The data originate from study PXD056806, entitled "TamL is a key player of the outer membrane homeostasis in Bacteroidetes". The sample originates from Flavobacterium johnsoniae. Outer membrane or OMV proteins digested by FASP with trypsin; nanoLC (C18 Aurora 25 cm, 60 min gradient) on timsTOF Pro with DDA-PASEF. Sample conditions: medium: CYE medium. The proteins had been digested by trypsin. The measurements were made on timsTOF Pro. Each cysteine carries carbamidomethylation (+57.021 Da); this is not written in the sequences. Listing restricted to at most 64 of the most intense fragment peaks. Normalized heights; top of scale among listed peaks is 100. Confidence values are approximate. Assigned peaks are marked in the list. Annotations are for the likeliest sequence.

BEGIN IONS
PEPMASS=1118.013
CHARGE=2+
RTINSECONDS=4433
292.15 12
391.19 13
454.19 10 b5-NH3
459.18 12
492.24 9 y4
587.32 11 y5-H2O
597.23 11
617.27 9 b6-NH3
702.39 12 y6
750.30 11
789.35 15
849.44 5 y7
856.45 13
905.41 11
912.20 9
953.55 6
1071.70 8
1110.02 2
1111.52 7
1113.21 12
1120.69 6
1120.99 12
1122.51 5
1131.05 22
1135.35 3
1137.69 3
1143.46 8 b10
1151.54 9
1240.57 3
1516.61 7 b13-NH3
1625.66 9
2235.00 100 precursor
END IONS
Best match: GNEGLYNTFM[Oxidation]ENFPITDTR
Certainty: 0.60